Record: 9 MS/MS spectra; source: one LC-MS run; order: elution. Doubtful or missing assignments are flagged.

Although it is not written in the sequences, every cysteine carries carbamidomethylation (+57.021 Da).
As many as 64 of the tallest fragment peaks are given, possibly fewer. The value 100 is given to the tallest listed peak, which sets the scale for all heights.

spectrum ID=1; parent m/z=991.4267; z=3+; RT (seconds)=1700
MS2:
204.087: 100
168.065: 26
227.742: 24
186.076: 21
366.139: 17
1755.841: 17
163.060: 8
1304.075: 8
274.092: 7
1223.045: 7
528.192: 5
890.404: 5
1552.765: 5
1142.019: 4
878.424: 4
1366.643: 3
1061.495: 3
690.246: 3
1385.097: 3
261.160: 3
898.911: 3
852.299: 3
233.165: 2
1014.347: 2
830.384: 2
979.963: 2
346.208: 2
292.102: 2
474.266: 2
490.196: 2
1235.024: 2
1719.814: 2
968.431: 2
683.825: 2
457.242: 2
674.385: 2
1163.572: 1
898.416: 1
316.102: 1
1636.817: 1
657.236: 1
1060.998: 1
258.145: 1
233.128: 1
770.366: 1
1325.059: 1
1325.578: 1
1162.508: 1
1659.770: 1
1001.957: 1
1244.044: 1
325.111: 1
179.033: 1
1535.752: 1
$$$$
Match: FLEPYNDSIQAQK, glycosylated (about 1420 Da of glycan, composition uncertain), fairly confident
Ions assigned:
y3: 346.208
y4: 474.266
y6: 674.385
y10: 1163.572
b2: 261.160
y2-NH3: 258.145
y4-NH3: 457.242
b9-H2O: 1061.495
a2: 233.165
HexNAc-2H2O: 168.065
HexNAc-H2O: 186.076
HexNAc: 204.087
HexHexNAc: 366.139
Hex2HexNAc: 528.192
Y1^2: 878.424
Y2^2: 979.963
Y3^2: 1060.998
Y4^2: 1142.019
Y5^2: 1223.045
Y0: 1552.765
Y1: 1755.841
int. PYND: 490.196

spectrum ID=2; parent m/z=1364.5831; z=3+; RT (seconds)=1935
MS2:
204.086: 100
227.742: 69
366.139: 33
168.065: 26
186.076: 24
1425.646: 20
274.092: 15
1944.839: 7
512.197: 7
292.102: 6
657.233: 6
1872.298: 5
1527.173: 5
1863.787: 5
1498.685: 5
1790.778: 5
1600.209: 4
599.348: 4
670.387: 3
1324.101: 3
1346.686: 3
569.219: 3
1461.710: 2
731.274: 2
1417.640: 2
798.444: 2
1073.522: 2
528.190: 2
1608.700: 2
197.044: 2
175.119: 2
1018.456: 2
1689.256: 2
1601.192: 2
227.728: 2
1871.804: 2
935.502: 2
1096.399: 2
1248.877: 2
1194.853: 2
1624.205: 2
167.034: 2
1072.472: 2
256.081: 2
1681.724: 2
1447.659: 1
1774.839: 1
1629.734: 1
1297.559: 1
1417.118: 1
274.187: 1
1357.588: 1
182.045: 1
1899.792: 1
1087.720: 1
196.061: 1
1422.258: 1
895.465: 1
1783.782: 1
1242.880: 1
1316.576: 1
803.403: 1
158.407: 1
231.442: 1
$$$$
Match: ANDSDQGANAEIDYTFHQAPEVVR with an N-glycan of about 1445 Da, composition not settled, fairly confident
Ions assigned:
y1: 175.119
y2: 274.187
y5: 599.348
y6: 670.387
y7: 798.444
y8: 935.502
y11: 1346.686
y12: 1461.710
HexNAc-2H2O: 168.065
HexNAc-H2O: 186.076
HexNAc: 204.086
HexHexNAc: 366.139
HexHexNAcFuc: 512.197
Hex2HexNAc: 528.190
Y2^3: 1018.456
Y3^3: 1072.472
Y0^2: 1324.101
Y1^2: 1425.646
Y2^2: 1527.173
Y2+Fuc^2: 1600.209

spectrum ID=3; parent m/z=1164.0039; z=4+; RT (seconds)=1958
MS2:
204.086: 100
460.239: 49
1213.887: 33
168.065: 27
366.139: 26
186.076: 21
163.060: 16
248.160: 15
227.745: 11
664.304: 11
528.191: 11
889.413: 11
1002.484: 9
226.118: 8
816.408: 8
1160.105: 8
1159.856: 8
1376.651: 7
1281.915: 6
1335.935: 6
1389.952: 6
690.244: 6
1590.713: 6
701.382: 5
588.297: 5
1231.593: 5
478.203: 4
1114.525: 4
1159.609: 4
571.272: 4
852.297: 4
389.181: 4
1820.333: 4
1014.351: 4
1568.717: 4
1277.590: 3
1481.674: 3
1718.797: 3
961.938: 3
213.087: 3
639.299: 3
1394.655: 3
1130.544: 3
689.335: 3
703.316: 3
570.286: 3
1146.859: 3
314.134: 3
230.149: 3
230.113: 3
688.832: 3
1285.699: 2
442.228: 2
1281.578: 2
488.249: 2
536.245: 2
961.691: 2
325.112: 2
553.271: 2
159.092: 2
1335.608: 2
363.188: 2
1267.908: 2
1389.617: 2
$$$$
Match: VSPDHQPQPQYVSYN[Glycan:HexNAc2Hex5]QSSYTQWDLQPDTK, fairly confident
Ions assigned:
y2: 248.160
y3: 363.188
y4: 460.239
y5: 588.297
y6: 701.382
y7: 816.408
y8: 1002.484
y9: 1130.544
y10: 1231.593
y11: 1394.655
y13: 1568.717
b5: 536.245
b6: 664.304
b8: 889.413
b10: 1114.525
b11: 1277.590
b11^2: 639.299
b12: 1376.651
b12^2: 688.832
y2-H2O: 230.149
y4-H2O: 442.228
y5-H2O: 570.286
y5-NH3: 571.272
HexNAc-2H2O: 168.065
HexNAc-H2O: 186.076
HexNAc: 204.086
HexHexNAc: 366.139
Hex2HexNAc: 528.191
Y1^3: 1213.887
Y2^3: 1281.578
Y3^3: 1335.608
Y4^3: 1389.617
Y0^2: 1718.797
Y1^2: 1820.333
int. PD: 213.087
int. QP: 226.118
int. TQ: 230.113
int. PDT: 314.134
int. PQY: 389.181
int. PDHQ: 478.203
int. PQYV: 488.249
int. PDHQPQ: 703.316
immonium W: 159.092
b12^2 M+1: 689.335
Y2^3 M+1: 1281.915
Y3^3 M+1: 1335.935
Y4^3 M+1: 1389.952

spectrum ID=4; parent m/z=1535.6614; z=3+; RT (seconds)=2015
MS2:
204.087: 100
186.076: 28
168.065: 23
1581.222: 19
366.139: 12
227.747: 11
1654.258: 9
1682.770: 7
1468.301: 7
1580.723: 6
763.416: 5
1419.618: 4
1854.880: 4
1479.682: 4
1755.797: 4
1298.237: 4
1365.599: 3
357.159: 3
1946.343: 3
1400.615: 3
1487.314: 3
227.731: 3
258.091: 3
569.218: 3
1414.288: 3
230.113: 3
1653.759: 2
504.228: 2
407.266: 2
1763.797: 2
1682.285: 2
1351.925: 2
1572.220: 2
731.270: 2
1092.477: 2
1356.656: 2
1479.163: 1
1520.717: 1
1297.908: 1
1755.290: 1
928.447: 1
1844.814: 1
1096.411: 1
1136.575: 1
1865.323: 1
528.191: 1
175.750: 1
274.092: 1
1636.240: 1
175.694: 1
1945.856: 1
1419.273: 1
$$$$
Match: TQLGN[Glycan:HexNAc5Hex3Fuc1]CSGIGDPTHYGYSTGQPCVFIK, fairly confident
Ions assigned:
y3: 407.266
y6: 763.416
y10: 1136.575
y12: 1356.656
y16: 1854.880
b2: 230.113
HexNAc-2H2O: 168.065
HexNAc-H2O: 186.076
HexNAc: 204.087
HexHexNAc: 366.139
Hex2HexNAc: 528.191
Y1^2: 1580.723
Y1+Fuc^2: 1653.759
Y2+Fuc^2: 1755.290
int. PC: 258.091
int. PCV: 357.159
int. PCVF: 504.228
Y1^2 M+1: 1581.222
Y1+Fuc^2 M+1: 1654.258
Y2+Fuc^2 M+1: 1755.797

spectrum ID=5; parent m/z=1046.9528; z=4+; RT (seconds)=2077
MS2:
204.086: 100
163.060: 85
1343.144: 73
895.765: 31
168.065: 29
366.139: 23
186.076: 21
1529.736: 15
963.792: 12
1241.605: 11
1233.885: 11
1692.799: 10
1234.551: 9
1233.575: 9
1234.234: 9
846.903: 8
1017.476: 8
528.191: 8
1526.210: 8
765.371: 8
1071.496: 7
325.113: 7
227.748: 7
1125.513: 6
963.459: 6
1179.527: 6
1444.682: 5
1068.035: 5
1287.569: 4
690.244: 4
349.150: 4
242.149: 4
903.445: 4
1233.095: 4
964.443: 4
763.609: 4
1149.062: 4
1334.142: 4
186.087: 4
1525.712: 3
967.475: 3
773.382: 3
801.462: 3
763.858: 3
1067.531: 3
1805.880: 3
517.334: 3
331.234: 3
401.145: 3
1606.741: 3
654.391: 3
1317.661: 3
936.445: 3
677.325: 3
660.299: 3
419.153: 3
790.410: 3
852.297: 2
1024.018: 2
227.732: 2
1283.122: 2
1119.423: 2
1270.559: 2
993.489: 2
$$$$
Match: AN[Glycan:HexNAc2Hex8]YSLQIYPDESHYFHSVALK, fairly confident
Ions assigned:
y3: 331.234
y5: 517.334
y6: 654.391
y7: 801.462
y11: 1317.661
y13: 1529.736
y13^2: 765.371
y14: 1692.799
y14^2: 846.903
y15: 1805.880
y15^2: 903.445
y16^2: 967.475
y17^2: 1024.018
y18^2: 1067.531
y19^2: 1149.062
b2: 186.087
b3: 349.150
b6: 677.325
b7: 790.410
b4-NH3: 419.153
b6-NH3: 660.299
b7-NH3: 773.382
b8-NH3: 936.445
HexNAc-2H2O: 168.065
HexNAc-H2O: 186.076
HexNAc: 204.086
HexHexNAc: 366.139
Hex2HexNAc: 528.191
Y1^3: 895.765
Y2^3: 963.459
Y3^3: 1017.476
Y4^3: 1071.496
Y5^3: 1125.513
Y0^2: 1241.605
Y1^2: 1343.144
Y2^2: 1444.682
Y3^2: 1525.712
Y4^2: 1606.741
int. LQ: 242.149
Y2^3 M+1: 963.792
y18^2 M+1: 1068.035
Y3^2 M+1: 1526.210

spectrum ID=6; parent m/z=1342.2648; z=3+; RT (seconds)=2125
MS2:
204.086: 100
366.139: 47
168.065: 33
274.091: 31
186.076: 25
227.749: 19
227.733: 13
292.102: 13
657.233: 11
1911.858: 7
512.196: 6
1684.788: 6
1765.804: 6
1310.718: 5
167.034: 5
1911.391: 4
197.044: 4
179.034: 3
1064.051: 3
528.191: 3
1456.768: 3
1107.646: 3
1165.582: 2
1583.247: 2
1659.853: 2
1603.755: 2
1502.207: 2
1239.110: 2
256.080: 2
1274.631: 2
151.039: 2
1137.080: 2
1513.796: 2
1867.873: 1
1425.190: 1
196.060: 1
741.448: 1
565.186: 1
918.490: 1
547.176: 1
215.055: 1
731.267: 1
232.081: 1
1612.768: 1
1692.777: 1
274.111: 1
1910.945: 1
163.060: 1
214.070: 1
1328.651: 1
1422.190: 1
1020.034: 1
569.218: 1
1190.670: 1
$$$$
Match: no confident match

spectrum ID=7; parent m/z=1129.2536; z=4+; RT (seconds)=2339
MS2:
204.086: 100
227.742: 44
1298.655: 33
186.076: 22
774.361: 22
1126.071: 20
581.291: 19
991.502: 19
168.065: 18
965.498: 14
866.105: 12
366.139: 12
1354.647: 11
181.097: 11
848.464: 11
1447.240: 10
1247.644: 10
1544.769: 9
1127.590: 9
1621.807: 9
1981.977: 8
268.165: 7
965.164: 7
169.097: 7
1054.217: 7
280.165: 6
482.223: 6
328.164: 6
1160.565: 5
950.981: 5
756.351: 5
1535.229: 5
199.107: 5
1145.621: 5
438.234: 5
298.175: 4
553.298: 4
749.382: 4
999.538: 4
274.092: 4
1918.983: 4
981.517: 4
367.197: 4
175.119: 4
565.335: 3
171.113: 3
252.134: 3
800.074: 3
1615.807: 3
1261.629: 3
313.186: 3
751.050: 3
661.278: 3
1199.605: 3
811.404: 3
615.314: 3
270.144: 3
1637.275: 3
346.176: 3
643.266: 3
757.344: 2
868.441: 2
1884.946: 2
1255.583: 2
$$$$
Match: no peptide assigned

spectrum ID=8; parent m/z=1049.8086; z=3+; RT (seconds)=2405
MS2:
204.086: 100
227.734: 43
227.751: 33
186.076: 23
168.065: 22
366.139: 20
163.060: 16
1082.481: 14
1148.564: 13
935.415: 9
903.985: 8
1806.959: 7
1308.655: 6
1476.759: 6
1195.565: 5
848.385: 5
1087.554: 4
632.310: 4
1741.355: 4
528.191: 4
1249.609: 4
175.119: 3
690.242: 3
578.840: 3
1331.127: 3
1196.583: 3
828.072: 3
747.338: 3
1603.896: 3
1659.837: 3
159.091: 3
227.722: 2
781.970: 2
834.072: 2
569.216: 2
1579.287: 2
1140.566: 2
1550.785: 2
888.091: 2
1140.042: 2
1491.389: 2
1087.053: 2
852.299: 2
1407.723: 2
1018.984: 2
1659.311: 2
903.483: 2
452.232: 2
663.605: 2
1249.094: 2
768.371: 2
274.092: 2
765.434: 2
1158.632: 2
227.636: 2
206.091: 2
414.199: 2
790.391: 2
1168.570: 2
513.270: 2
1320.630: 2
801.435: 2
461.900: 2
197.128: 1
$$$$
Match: GLWN[Glycan:HexNAc2Hex4]NTVLIFSTDNGGQTR, fairly confident
Ions assigned:
y1: 175.119
y6: 632.310
y7: 747.338
y8: 848.385
y9: 935.415
y10: 1082.481
y11: 1195.565
y12: 1308.655
y13: 1407.723
b10: 1158.632
b7-NH3: 768.371
HexNAc-2H2O: 168.065
HexNAc-H2O: 186.076
HexNAc: 204.086
HexHexNAc: 366.139
Hex2HexNAc: 528.191
Y1^2: 1148.564
Y3^2: 1331.127
immonium W: 159.091

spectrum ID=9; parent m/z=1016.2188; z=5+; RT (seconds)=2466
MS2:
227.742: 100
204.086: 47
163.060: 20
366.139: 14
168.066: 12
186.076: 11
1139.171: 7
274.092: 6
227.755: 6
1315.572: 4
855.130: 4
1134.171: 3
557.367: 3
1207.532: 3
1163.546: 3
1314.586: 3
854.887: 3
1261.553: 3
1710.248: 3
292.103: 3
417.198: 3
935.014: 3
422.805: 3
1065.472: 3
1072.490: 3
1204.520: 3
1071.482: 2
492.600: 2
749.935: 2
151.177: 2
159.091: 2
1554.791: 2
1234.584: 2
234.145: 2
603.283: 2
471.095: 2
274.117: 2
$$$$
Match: unassigned

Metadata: enzyme=trypsin. The fragments were produced by HCD.